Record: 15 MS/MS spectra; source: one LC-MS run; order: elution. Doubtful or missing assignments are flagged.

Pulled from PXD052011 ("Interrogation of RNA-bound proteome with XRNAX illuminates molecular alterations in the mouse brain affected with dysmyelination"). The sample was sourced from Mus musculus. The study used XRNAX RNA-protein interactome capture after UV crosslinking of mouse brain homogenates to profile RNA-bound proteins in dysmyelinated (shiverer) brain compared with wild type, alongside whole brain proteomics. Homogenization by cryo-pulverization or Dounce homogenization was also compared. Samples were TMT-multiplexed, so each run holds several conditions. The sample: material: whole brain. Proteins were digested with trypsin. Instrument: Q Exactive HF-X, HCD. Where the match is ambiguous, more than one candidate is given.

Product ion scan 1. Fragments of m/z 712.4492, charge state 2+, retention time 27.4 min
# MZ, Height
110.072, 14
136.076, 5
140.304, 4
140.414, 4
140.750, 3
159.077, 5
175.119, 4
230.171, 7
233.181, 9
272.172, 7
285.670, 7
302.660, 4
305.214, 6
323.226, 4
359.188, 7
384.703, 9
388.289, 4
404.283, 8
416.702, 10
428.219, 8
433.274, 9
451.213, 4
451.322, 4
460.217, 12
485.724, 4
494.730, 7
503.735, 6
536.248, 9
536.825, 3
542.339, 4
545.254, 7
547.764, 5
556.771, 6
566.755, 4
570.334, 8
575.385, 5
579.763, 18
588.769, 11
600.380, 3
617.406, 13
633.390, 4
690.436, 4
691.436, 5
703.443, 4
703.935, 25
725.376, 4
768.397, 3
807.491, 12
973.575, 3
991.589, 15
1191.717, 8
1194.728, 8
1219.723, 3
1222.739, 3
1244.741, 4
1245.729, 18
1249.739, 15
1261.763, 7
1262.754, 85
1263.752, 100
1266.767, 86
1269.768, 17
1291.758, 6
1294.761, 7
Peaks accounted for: y1 (451.322), y5 (807.491), b1 (404.283), b3 (617.406), b7 (973.575), b3-17 (600.380), precursor-18^2 (703.443), precursor-17^2 (703.935), intact tag (305.214)
Peptide: [+304.2071]-VGRPTASK[+304.2071]
Probability: 0.85
Matched intensity: 11%; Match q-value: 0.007; Protein's organism: Mus musculus; Precursor neutral mass: 1422.884 Da

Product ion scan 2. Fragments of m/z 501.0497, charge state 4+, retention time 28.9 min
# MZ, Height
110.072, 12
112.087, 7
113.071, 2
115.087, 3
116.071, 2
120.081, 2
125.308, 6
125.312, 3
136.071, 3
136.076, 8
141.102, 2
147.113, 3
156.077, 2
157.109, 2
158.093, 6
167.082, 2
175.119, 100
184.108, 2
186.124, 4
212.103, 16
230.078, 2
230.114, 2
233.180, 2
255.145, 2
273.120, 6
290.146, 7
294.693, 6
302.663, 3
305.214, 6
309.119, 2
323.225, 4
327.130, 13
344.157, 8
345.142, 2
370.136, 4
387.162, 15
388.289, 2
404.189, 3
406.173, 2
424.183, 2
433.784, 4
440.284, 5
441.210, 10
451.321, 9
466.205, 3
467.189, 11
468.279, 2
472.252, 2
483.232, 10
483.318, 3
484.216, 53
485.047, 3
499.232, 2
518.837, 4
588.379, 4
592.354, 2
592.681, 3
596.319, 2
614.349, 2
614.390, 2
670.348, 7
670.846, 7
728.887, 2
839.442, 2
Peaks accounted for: y1 (451.321), y2 (588.379), y2^2 (294.693), b2^2 (433.784), b3^2 (483.318), b4^2 (518.837), b5^2 (592.354), precursor-64^4 (485.047), imm H (110.072), intact tag (305.214)
Peptide: [+304.2071]-K[+304.2071]EVAM[+15.9949]TEHK[+304.2071]
Probability: 0.90
Matched intensity: 12%; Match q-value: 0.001; Protein's organism: Mus musculus; Precursor neutral mass: 2000.170 Da

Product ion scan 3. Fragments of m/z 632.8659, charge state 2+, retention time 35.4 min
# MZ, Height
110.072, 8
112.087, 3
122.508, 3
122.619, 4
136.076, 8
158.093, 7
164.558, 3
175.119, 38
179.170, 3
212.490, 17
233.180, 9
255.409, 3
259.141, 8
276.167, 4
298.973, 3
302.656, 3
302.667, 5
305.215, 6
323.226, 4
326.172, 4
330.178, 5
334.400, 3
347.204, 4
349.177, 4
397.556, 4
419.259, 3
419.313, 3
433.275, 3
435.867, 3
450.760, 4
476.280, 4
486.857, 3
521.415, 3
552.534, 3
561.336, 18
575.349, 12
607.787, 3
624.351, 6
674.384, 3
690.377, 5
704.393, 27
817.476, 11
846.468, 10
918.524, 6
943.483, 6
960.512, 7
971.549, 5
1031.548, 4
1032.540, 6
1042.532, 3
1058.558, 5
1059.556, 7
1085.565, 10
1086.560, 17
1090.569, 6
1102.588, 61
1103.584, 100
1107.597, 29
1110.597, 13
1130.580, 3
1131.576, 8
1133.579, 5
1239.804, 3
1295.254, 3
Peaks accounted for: y1 (175.119), y2 (276.167), y3 (347.204), y5 (561.336), y6 (690.377), y8 (846.468), b1 (419.259), b2 (476.280), b3 (575.349), b4 (704.393), b5 (817.476), b6 (918.524), y1-17 (158.093), y2-17 (259.141), y3-17 (330.178), b7-18 (971.549), precursor-17^2 (624.351), imm R-17 (112.087), intact tag (305.215)
Peptide: [+304.2071]-NGVELTATR
Probability: 0.99
Matched intensity: 31%; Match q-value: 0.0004; Protein's organism: Mus musculus; Precursor neutral mass: 1263.717 Da

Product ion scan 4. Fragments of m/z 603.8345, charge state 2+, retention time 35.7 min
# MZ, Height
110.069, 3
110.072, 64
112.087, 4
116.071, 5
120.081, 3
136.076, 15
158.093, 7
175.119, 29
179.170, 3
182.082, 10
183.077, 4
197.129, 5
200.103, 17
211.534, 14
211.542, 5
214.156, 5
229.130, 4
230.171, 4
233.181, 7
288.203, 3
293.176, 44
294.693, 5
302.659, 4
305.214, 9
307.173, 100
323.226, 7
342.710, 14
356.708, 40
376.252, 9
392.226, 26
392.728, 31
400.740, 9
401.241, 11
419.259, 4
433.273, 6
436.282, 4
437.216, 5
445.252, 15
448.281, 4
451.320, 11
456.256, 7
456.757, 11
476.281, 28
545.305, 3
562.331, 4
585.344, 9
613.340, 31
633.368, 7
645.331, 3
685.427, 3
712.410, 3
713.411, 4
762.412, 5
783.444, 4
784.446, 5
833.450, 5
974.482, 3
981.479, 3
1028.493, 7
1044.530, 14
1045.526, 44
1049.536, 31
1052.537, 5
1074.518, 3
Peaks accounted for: y1 (175.119), y4 (445.252), y6 (645.331), b1 (376.252), b2 (562.331), b3 (633.368), b4 (762.412), b5 (833.450), y1-17 (158.093), y2-17 (229.130), imm R-17 (112.087), intact tag (305.214)
Peptide: [+304.2071]-AWAEAQAR
Probability: 0.90
Matched intensity: 13%; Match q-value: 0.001; Protein's organism: Mus musculus; Precursor neutral mass: 1205.654 Da

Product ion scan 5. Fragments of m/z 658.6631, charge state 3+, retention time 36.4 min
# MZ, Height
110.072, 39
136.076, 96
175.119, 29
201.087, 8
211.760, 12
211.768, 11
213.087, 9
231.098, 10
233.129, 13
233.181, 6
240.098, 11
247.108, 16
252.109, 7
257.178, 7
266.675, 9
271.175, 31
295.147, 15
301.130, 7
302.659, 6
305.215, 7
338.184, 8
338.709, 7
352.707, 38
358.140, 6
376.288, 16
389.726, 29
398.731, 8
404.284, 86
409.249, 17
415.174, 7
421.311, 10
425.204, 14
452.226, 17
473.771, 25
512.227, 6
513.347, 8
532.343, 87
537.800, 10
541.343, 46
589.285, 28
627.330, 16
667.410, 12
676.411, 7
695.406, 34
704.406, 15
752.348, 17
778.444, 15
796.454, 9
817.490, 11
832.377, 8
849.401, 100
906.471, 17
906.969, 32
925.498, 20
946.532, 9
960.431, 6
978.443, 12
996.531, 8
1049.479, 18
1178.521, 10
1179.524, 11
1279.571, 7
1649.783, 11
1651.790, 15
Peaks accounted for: y1 (175.119), y2 (338.184), y3 (452.226), y4 (589.285), y4^2 (295.147), y5 (752.348), y6 (849.401), y6^2 (425.204), y7 (978.443), y8 (1049.479), y9 (1178.521), y10 (1279.571), b1 (404.284), b2 (532.343), b3 (695.406), b4 (796.454), b5 (925.498), b6 (996.531), y6-17 (832.377), y7-18 (960.431), b4-18 (778.444), a1 (376.288), a3 (667.410), EA internal (201.087), TE-18 internal (213.087), TE internal (231.098), HN internal (252.109), YH internal (301.130), YHN internal (415.174), PYHN internal (512.227), imm H (110.072), imm Y (136.076), intact tag (305.215), y9 iso1 (1179.524)
Peptide: [+304.2071]-VQYTEAEPYHNYR
Probability: 0.99
Matched intensity: 63%; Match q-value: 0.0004; Protein's organism: Mus musculus; Precursor neutral mass: 1972.967 Da

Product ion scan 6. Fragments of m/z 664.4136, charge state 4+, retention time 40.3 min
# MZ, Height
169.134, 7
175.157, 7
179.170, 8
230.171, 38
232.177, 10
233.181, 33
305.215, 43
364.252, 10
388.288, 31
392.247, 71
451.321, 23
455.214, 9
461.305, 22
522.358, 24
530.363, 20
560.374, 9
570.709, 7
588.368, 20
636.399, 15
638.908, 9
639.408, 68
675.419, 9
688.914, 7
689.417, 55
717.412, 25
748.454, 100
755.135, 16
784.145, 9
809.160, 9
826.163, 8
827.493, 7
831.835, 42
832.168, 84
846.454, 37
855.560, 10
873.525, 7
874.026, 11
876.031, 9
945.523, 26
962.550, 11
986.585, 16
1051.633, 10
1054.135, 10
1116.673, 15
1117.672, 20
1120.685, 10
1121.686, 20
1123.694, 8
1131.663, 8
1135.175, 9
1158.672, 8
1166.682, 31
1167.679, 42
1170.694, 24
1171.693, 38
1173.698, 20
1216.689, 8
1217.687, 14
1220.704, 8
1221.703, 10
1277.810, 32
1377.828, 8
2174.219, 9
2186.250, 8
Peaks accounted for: y1 (451.321), y2 (522.358), y4 (748.454), y6 (1277.810), y6^2 (639.408), y7^2 (855.560), y7^3 (570.709), y12^3 (755.135), b1 (392.247), b3 (588.368), b4 (717.412), b5 (846.454), b6 (945.523), b7 (1377.828), b7^2 (689.417), b9^3 (636.399), y12-17^2 (1123.694), a1 (364.252), a2 (461.305), a3 (560.374), PVEE internal (455.214), K[+304.2071]P internal (530.363), PK[+304.2071]PEA internal (827.493), PVEEVK[+304.2071] internal (986.585), intact tag (305.215)
Peptide: [+304.2071]-SPVEEVK[+304.2071]PK[+304.2071]PEAK[+304.2071]
Probability: 0.99
Matched intensity: 50%; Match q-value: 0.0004; Protein's organism: Mus musculus; Precursor neutral mass: 2653.625 Da

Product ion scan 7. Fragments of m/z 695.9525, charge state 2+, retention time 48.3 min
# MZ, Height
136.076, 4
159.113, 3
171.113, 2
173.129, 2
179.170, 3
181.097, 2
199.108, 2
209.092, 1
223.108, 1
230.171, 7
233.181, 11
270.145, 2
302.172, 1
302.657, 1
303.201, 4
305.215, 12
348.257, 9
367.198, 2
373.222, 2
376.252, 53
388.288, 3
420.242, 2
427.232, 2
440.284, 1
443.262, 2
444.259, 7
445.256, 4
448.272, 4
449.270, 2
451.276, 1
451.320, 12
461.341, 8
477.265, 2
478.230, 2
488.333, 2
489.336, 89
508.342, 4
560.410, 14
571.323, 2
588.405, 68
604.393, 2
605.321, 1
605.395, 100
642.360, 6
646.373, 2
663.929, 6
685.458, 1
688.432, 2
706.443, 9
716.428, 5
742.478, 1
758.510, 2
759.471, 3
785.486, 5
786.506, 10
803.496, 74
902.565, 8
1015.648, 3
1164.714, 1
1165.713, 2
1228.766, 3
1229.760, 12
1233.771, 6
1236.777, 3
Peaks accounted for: y1 (451.320), y2 (508.342), y3 (605.395), y4 (706.443), y5 (803.496), y6 (902.565), y7 (1015.648), b1 (376.252), b2 (489.336), b3 (588.405), b4 (685.458), b5 (786.506), y4-18 (688.432), y5-18 (785.486), a1 (348.257), a2 (461.341), a3 (560.410), a5 (758.510), PT-28 internal (171.113), PT-18 internal (181.097), PT internal (199.108), intact tag (305.215)
Peptide: [+304.2071]-ALVPTPGK[+304.2071]
Probability: 0.99
Matched intensity: 79%; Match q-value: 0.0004; Protein's organism: Mus musculus; Precursor neutral mass: 1389.890 Da

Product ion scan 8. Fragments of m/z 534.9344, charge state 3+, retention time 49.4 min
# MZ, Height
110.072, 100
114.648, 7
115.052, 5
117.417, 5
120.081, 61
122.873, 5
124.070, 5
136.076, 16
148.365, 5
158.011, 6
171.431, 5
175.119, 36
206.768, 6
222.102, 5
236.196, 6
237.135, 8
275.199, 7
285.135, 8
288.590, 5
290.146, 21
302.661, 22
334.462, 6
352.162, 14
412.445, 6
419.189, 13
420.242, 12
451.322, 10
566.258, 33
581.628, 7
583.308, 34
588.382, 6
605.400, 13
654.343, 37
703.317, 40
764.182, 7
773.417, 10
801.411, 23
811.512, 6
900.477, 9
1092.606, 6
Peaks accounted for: y1 (175.119), y2 (290.146), y3 (419.189), y4 (566.258), y5 (703.317), y5^2 (352.162), b1 (420.242), b2 (583.308), b3 (654.343), b4 (801.411), b5 (900.477), a4 (773.417), VH internal (237.135), HF internal (285.135), imm H (110.072), imm F (120.081), imm Y (136.076)
Peptide: [+304.2071]-DYAFVHFEDR
Probability: 0.99
Matched intensity: 74%; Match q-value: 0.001; Protein's organism: Mus musculus; Precursor neutral mass: 1601.781 Da

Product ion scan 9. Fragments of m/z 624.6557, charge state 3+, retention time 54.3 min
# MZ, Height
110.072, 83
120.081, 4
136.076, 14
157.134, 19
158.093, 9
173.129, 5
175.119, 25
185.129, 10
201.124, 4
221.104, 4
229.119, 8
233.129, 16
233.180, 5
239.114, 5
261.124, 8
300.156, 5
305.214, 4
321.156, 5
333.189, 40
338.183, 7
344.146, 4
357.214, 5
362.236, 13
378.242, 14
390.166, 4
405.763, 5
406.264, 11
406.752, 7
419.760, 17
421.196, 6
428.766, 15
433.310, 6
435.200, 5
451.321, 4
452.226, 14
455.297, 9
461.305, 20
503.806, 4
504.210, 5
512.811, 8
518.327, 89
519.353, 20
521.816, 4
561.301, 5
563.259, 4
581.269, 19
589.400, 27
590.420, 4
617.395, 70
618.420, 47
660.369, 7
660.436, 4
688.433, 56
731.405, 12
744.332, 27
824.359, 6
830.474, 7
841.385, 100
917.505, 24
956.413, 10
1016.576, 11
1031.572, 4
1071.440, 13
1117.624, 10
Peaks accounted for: y1 (175.119), y2 (338.183), y3 (452.226), y4 (581.269), y5 (744.332), y6 (841.385), y6^2 (421.196), y7 (956.413), y8 (1071.440), b1 (362.236), b2 (461.305), b3 (518.327), b4 (617.395), b5 (688.433), b8 (1031.572), y1-17 (158.093), y2-17 (321.156), y3-17 (435.200), y4-18 (563.259), y6-17 (824.359), a2 (433.310), a4 (589.400), a5 (660.436), AL-28 internal (157.134), AL internal (185.129), LD-28 internal (201.124), LD internal (229.119), PY-28 internal (233.129), PY internal (261.124), ALD internal (300.156), LDD internal (344.146), PYE internal (390.166), PYEN internal (504.210), imm Y (136.076), intact tag (305.214)
Peptide: [+304.2071]-GVGVALDDPYENYR
Probability: 0.99
Matched intensity: 62%; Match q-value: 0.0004; Protein's organism: Mus musculus; Precursor neutral mass: 1870.945 Da
Likely interfering peptide: [+304.2071]-TLVHTVSVAVIDGTR (3+, m/z 624.70): y3 (333.189), y5 (561.301), b3 (618.420), y6 (660.369), y7 (731.405), y8 (830.474), y9 (917.505), y10 (1016.576), y11 (1117.624)

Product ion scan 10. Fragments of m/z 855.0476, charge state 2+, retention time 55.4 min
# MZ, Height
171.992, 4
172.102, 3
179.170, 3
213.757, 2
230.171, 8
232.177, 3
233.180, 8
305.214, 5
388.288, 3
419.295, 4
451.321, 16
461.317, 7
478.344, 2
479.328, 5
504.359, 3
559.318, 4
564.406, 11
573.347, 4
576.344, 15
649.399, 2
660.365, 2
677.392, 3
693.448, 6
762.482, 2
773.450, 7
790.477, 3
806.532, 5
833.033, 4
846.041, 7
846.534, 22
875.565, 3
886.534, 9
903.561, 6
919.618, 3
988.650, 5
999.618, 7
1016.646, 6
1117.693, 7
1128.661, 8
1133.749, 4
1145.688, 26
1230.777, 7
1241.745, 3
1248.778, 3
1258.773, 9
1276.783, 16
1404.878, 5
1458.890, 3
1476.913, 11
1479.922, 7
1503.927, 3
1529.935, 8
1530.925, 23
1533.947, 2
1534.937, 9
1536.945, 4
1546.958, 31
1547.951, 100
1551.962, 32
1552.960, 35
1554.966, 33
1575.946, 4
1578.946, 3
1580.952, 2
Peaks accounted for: y1 (451.321), y2 (564.406), y3 (693.448), y4 (806.532), y5 (919.618), b4 (790.477), b5 (903.561), b6 (1016.646), b7 (1145.688), b7^2 (573.347), b8 (1258.773), b4-17 (773.450), b5-17 (886.534), b6-17 (999.618), b7-17 (1128.661), b8-17 (1241.745), a4 (762.482), a5 (875.565), a6 (988.650), a7 (1117.693), a8 (1230.777), precursor-18^2 (846.041), precursor-17^2 (846.534), intact tag (305.214)
Peptide: [+304.2071]-SRLELLELK[+304.2071]
Probability: 0.75
Close rivals: [+304.2071]-RSLELLELK[+304.2071] 0.20
Precursor neutral mass: 1708.081 Da

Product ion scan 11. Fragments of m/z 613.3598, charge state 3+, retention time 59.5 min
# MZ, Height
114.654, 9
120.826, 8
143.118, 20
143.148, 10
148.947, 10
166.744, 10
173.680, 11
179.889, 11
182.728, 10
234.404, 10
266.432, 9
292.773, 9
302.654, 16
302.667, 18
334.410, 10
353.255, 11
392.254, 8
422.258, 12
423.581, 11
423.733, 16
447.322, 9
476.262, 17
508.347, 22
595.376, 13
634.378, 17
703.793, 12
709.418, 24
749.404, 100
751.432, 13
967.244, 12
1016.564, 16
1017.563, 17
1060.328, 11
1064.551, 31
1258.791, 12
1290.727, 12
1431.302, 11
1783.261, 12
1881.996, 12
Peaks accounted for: y2 (508.347), y3 (595.376), y4 (709.418), b1 (392.254), b3 (634.378), b4 (749.404), b7 (1016.564), b7 iso1 (1017.563)
Peptide: [+304.2071]-SLEDPLGINSGK[+304.2071]
Probability: 0.99
Matched intensity: 36%; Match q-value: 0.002; Protein's organism: Mus musculus; Precursor neutral mass: 1837.058 Da

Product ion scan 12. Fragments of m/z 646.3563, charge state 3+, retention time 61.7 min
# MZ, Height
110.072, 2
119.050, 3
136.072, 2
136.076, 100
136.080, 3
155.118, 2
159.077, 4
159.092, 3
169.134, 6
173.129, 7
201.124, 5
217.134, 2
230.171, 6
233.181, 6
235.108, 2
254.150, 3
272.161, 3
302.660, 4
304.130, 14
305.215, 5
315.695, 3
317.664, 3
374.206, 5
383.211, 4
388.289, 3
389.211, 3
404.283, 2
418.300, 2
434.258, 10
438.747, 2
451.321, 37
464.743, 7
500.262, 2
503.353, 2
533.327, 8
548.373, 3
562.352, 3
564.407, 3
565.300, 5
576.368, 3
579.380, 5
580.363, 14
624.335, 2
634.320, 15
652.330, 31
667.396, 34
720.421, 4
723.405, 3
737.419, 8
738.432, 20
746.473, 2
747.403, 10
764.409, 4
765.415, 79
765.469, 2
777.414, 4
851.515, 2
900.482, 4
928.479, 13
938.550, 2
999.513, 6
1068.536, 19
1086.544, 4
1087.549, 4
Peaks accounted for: y1 (451.321), y2 (580.363), y3 (667.396), y4 (738.432), y5 (851.515), y6 (938.550), b1 (434.258), b2 (565.300), b3 (652.330), b4 (765.415), b5 (928.479), b6 (999.513), b7 (1086.544), y2-18 (562.352), y4-18 (720.421), b3-18 (634.320), b4-18 (747.403), b7-18 (1068.536), a3 (624.335), a4 (737.419), a5 (900.482), AS internal (159.077), SL-28 internal (173.129), SL internal (201.124), YA internal (235.108), ASL-18 internal (254.150), ASL internal (272.161), imm Y (136.076), intact tag (305.215), b7 iso1 (1087.549)
Peptide: [+304.2071]-EMSLYASLASEK[+304.2071]
Probability: 0.99
Matched intensity: 78%; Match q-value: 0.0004; Protein's organism: Mus musculus; Precursor neutral mass: 1936.047 Da

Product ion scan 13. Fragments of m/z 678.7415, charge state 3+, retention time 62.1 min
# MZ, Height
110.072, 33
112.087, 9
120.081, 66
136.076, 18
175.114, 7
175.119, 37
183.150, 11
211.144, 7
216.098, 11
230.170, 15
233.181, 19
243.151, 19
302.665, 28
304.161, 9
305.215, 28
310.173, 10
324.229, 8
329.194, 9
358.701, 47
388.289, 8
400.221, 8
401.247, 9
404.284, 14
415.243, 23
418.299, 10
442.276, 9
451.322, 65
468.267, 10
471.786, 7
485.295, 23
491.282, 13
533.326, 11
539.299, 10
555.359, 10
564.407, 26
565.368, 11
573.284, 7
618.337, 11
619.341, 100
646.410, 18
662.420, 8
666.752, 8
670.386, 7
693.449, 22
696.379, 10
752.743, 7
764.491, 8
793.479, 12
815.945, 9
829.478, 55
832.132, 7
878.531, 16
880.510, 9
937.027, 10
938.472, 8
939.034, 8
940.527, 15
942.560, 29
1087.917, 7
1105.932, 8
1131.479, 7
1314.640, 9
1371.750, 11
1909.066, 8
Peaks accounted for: y1 (451.322), y2 (564.407), y3 (693.449), y4 (764.491), y5 (878.531), b2 (491.282), b3 (619.341), b5 (829.478), b6 (942.560), PLL internal (324.229), LTNA internal (400.221), intact tag (305.215)
Peptide: [+304.2071]-GEQPLLLTNAELK[+304.2071]
Probability: 0.99
Matched intensity: 35%; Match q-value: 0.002; Protein's organism: Mus musculus; Precursor neutral mass: 2033.203 Da

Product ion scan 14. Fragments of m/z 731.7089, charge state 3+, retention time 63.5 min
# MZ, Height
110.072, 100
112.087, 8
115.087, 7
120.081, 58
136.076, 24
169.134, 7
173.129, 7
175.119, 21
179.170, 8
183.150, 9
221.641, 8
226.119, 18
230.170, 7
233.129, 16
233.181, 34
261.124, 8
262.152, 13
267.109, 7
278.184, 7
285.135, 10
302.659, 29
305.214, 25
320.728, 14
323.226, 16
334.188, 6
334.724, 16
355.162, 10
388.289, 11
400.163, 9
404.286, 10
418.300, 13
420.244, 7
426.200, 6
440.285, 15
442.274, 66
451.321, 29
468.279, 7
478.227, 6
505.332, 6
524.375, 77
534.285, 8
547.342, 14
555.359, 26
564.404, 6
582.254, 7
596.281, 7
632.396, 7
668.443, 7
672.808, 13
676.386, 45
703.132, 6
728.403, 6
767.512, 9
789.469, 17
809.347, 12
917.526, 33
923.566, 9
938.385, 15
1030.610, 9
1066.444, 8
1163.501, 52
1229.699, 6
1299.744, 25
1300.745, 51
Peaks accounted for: y1 (175.119), y2 (262.152), y4 (478.227), y7 (809.347), y8 (938.385), y9 (1066.444), y10 (1163.501), y10^2 (582.254), b1 (418.300), b2 (547.342), b3 (676.386), b4 (789.469), b5 (917.526), b6 (1030.610), PQE internal (355.162), PQEA internal (426.200), imm R-17 (112.087), intact tag (305.214)
Peptide: [+304.2071]-LEELQLPQEAMESESR
Probability: 0.99
Matched intensity: 27%; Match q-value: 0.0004; Protein's organism: Mus musculus; Precursor neutral mass: 2192.105 Da

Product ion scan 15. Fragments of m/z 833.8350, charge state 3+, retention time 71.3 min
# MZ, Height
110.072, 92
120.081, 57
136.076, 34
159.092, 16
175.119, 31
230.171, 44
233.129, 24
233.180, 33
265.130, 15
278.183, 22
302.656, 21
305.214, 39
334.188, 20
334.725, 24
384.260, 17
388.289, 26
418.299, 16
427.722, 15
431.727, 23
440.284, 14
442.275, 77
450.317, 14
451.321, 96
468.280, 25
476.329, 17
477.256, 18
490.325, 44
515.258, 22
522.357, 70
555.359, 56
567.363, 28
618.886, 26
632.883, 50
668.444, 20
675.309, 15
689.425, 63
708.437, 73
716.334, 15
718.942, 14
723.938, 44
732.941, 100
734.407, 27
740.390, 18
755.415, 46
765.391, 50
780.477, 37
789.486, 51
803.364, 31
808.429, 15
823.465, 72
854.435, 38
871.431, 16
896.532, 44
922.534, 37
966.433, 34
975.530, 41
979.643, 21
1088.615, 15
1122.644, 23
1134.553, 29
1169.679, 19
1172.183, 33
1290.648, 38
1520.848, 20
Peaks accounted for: y1 (451.321), y2 (522.357), y3 (708.437), y4 (823.465), y5 (922.534), y7 (1122.644), y11 (1520.848), b1 (418.299), b3 (979.643), b3^2 (490.325), b5^2 (567.363), b6^2 (632.883), b7^2 (689.425), b8^2 (732.941), b9^2 (789.486), b11^2 (896.532), b8-18^2 (723.938), b9-18^2 (780.477), imm W (159.092), intact tag (305.214)
Peptide: [+304.2071]-LK[+304.2071]EPGMLSLVDWAK[+304.2071]
Probability: 0.99
Matched intensity: 42%; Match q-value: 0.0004; Precursor neutral mass: 2498.483 Da